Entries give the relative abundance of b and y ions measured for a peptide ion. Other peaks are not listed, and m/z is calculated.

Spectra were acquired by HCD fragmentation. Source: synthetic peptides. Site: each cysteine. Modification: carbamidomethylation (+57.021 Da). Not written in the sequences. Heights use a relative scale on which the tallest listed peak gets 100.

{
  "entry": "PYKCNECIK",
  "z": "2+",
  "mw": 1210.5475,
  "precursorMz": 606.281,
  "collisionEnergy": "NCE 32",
  "peakList": [[1114.502, 24, "y8"], [951.439, 100, "y7"], [823.344, 81, "y6"], [792.334, 13, "b6"], [663.313, 23, "y5"], [663.292, 23, "b5"], [557.755, 52, "y8++"], [549.249, 15, "b4"], [476.223, 49, "y7++"], [420.228, 16, "y3"], [389.218, 16, "b3"], [261.123, 22, "b2"], [147.113, 55, "y1"]]
}

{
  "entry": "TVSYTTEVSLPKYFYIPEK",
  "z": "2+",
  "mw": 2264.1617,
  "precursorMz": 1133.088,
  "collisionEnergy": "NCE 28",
  "peakList": [[1892.968, 4, "b16"], [1814.958, 1, "y15"], [1779.884, 1, "b15"], [1713.910, 2, "y14"], [1616.821, 1, "b14"], [1612.862, 2, "y13"], [1483.820, 6, "y12"], [1469.752, 1, "b13"], [1384.751, 16, "y11"], [1297.719, 6, "y10"], [1184.635, 25, "y9"], [1087.582, 1, "y8"], [1081.541, 1, "b10"], [1033.030, 10, "y17++"], [989.514, 2, "y16++"], [968.457, 2, "b9"], [959.487, 2, "y7"], [946.988, 1, "b16++"], [907.982, 4, "y15++"], [890.446, 1, "b15++"], [881.425, 5, "b8"], [857.459, 2, "y14++"], [806.935, 1, "y13++"], [796.424, 3, "y6"], [782.357, 4, "b7"], [742.413, 1, "y12++"], [735.380, 1, "b13++"], [653.314, 1, "b6"], [649.363, 4, "y10++"], [649.356, 4, "y5"], [552.266, 3, "b5"], [486.292, 8, "y4"], [451.219, 2, "b4"], [373.208, 100, "y3"], [288.155, 5, "b3"], [276.155, 3, "y2"], [201.123, 5, "b2"], [147.113, 5, "y1"]]
}

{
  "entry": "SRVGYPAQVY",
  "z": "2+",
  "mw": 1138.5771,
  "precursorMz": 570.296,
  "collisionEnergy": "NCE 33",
  "peakList": [[958.510, 11, "b9"], [859.442, 100, "b8"], [740.361, 1, "y6"], [731.383, 52, "b7"], [660.346, 2, "b6"], [577.298, 3, "y5"], [563.294, 61, "b5"], [479.759, 5, "b9++"], [430.225, 14, "b8++"], [409.208, 1, "y3"], [400.230, 3, "b4"], [366.195, 25, "b7++"], [343.209, 1, "b3"], [330.677, 49, "b6++"], [282.150, 4, "b5++"], [281.150, 27, "y2"], [244.140, 3, "b2"], [182.081, 41, "y1"]]
}

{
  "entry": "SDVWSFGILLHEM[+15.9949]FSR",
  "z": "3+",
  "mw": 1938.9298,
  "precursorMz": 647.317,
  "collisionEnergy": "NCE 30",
  "peakList": [[1218.630, 7, "y10"], [1048.524, 22, "y8"], [935.440, 24, "y7"], [869.443, 11, "y14++"], [822.356, 35, "y6"], [819.909, 66, "y13++"], [726.869, 100, "y12++"], [685.297, 13, "y5"], [683.353, 50, "y11++"], [609.819, 31, "y10++"], [581.308, 8, "y9++"], [575.246, 7, "b5"], [556.255, 7, "y4"], [524.766, 16, "y8++"], [488.214, 15, "b4"], [468.224, 7, "y7++"], [411.682, 12, "y6++"], [302.135, 28, "b3"], [262.151, 2, "y2"], [203.066, 36, "b2"], [175.119, 10, "y1"]]
}

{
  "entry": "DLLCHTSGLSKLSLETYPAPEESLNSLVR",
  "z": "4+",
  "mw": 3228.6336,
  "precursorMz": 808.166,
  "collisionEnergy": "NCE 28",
  "peakList": [[1412.720, 1, "b13"], [1325.688, 1, "b12"], [1311.690, 6, "y12"], [1214.638, 5, "y11"], [1212.604, 1, "b11"], [1157.075, 1, "b21++"], [1143.600, 45, "y10"], [1084.509, 5, "b10"], [1073.573, 1, "y19++"], [1046.548, 13, "y9"], [1044.027, 9, "b19++"], [1009.526, 1, "y18++"], [1008.509, 2, "b18++"], [997.477, 12, "b9"], [959.983, 13, "b17++"], [952.984, 1, "y17++"], [917.505, 23, "y8"], [909.468, 1, "y16++"], [884.393, 2, "b8"], [878.451, 15, "b16++"], [864.457, 3, "y24+++"], [827.927, 6, "b15++"], [827.372, 3, "b7"], [788.462, 20, "y7"], [763.406, 2, "b14++"], [740.340, 5, "b6"], [737.880, 2, "y13++"], [706.864, 2, "b13++"], [701.430, 9, "y6"], [663.348, 2, "b12++"], [656.349, 9, "y12++"], [639.292, 3, "b5"], [607.822, 2, "y11++"], [606.806, 1, "b11++"], [588.346, 22, "y5"], [585.970, 1, "b16+++"], [572.304, 100, "y10++"], [502.233, 1, "b4"], [474.303, 8, "y4"], [459.256, 1, "y8++"], [387.271, 3, "y3"], [342.202, 3, "b3"], [274.187, 5, "y2"], [229.118, 5, "b2"], [175.119, 9, "y1"]]
}

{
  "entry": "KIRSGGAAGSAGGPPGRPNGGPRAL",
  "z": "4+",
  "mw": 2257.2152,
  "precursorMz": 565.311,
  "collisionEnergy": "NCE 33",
  "peakList": [[1070.570, 2, "b13"], [885.490, 4, "b10"], [798.458, 7, "b9"], [794.919, 4, "y18++"], [781.432, 3, "y8"], [759.400, 14, "y17++"], [741.437, 7, "b8"], [730.889, 9, "y16++"], [710.714, 3, "y24+++"], [687.373, 29, "y15++"], [670.399, 7, "b7"], [651.855, 100, "y14++"], [623.344, 28, "y13++"], [594.833, 38, "y12++"], [546.307, 34, "y11++"], [535.789, 4, "b13++"], [530.282, 2, "y18+++"], [507.278, 4, "b12++"], [497.781, 3, "y10++"], [478.767, 7, "b11++"], [443.249, 12, "b10++"], [399.733, 6, "b9++"], [396.891, 19, "y12+++"], [391.219, 2, "y8++"], [371.222, 7, "b8++"], [335.703, 4, "b7++"], [132.102, 2, "y1"]]
}

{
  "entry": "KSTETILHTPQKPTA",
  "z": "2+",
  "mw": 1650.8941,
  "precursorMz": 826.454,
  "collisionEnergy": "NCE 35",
  "peakList": [[773.440, 18, "b7"], [742.409, 4, "y7"], [660.356, 16, "b6"], [641.362, 27, "y6"], [547.272, 8, "b5"], [455.753, 3, "b8++"], [446.225, 12, "b4"], [416.250, 29, "y4"], [317.182, 5, "b3"], [288.155, 100, "y3"], [216.134, 9, "b2"], [191.103, 38, "y2"]]
}

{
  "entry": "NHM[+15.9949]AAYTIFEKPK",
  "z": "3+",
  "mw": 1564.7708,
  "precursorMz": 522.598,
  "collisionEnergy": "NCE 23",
  "peakList": [[918.414, 7, "b8"], [862.503, 13, "y7"], [805.330, 23, "b7"], [761.456, 24, "y6"], [657.842, 11, "y11++"], [648.372, 100, "y5"], [541.219, 24, "b5"], [533.245, 3, "b9++"], [513.287, 41, "y8++"], [470.182, 5, "b4"], [459.711, 4, "b8++"], [431.755, 16, "y7++"], [403.169, 23, "b7++"], [381.231, 21, "y6++"], [372.261, 7, "y3"], [352.645, 5, "b6++"], [324.689, 24, "y5++"], [271.113, 4, "b5++"], [252.109, 6, "b2"], [244.166, 11, "y2"], [147.113, 13, "y1"]]
}

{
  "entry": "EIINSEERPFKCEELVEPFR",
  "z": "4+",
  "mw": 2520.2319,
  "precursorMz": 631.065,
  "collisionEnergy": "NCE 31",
  "peakList": [[1178.551, 4, "y9"], [1083.518, 9, "y17++"], [1026.496, 12, "y16++"], [1018.520, 7, "y8"], [982.980, 4, "y15++"], [918.459, 3, "y14++"], [889.478, 11, "y7"], [853.938, 3, "y13++"], [816.888, 4, "b13++"], [798.070, 2, "y19+++"], [775.887, 3, "y12++"], [760.376, 62, "y18+++"], [722.681, 100, "y17+++"], [684.667, 44, "y16+++"], [655.656, 7, "y15+++"], [653.827, 3, "y10++"], [647.351, 37, "y5"], [612.642, 7, "y14+++"], [589.779, 3, "y9++"], [569.628, 2, "y13+++"], [548.283, 39, "y4"], [419.240, 46, "y3"], [322.187, 3, "y2"], [243.134, 15, "b2"], [210.124, 4, "y3++"], [175.119, 9, "y1"]]
}

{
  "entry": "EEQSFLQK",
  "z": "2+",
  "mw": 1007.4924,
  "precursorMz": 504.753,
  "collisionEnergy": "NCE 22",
  "peakList": [[879.457, 1, "y7"], [862.394, 2, "b7"], [750.414, 43, "y6"], [622.356, 100, "y5"], [621.251, 1, "b5"], [535.324, 50, "y4"], [474.183, 2, "b4"], [440.232, 3, "y7++"], [388.255, 58, "y3"], [387.151, 5, "b3"], [375.711, 38, "y6++"], [275.171, 38, "y2"], [259.092, 19, "b2"], [147.113, 47, "y1"]]
}

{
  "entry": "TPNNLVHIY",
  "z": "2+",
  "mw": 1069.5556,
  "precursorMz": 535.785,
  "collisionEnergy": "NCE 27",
  "peakList": [[969.515, 6, "y8"], [872.462, 31, "y7"], [776.405, 44, "b7"], [758.420, 19, "y6"], [644.377, 10, "y5"], [639.346, 20, "b6"], [540.278, 10, "b5"], [531.293, 17, "y4"], [485.261, 100, "y8++"], [445.248, 37, "b8++"], [436.735, 6, "y7++"], [432.224, 25, "y3"], [427.194, 6, "b4"], [388.706, 89, "b7++"], [313.151, 2, "b3"], [295.165, 24, "y2"], [199.108, 16, "b2"], [182.081, 15, "y1"]]
}

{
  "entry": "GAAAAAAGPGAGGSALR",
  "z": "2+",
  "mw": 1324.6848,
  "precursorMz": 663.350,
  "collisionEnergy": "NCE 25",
  "peakList": [[1126.596, 2, "y14"], [1055.559, 17, "y13"], [984.522, 39, "y12"], [913.485, 59, "y11"], [842.448, 100, "y10"], [785.426, 64, "y9"], [766.384, 4, "b11"], [638.326, 2, "b9"], [631.352, 2, "y7"], [563.802, 5, "y14++"], [560.315, 12, "y6"], [541.273, 23, "b8"], [528.283, 6, "y13++"], [503.294, 3, "y5"], [492.765, 5, "y12++"], [484.251, 37, "b7"], [457.246, 3, "y11++"], [446.272, 1, "y4"], [421.728, 3, "y10++"], [413.214, 50, "b6"], [393.217, 1, "y9++"], [359.240, 2, "y3"], [342.177, 37, "b5"], [271.140, 22, "b4"], [200.103, 15, "b3"], [175.119, 3, "y1"]]
}